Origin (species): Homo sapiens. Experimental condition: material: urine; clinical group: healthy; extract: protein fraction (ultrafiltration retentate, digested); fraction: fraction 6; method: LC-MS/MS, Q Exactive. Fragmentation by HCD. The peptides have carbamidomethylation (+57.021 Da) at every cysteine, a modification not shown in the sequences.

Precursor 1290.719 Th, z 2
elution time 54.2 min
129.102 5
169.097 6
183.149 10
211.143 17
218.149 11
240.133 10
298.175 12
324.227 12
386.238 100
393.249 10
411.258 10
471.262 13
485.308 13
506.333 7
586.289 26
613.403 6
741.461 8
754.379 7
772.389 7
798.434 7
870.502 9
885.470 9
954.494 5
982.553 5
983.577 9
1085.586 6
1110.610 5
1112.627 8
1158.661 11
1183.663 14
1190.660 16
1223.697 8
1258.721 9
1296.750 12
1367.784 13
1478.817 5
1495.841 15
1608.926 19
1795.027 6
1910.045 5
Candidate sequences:
1. SLPLLM[+15.9949]DSVIQALAELEQKVPAAK (99%)
PTMs: oxidation on M6
Elemental formula: C115H198N28O36S
Calculated mass: 2579.4244 Da
Protein: N-acetylmuramoyl-L-alanine amidase (PGLYRP2, Q96PD5)
Fragment ions: 129.102 is y1-18 | 169.097 is internal-PA | 183.149 is internal-LP-28 | 211.143 is internal-LP | 218.149 is y2 | 240.133 is internal-PAA | 298.175 is b3 | 324.227 is internal-LPL | 386.238 is y4 | 393.249 is b4-18 | 411.258 is b4 | 471.262 is internal-PLLM[+15.9949] | 485.308 is y5 | 506.333 is b5-18 | 586.289 is internal-PLLM[+15.9949]D | 613.403 is y6 | 741.461 is y7 | 870.502 is y8 | 954.494 is b9-18 | 983.577 is y9 | 1085.586 is b10 | 1112.627 is y10 | 1158.661 is y22-64^2 | 1183.663 is y11 | 1190.660 is y22^2 | 1258.721 is prec-64^2 | 1296.750 is y12 | 1367.784 is y13 | 1478.817 is y14-17 | 1495.841 is y14 | 1608.926 is y15 | 1795.027 is y17 | 1910.045 is y18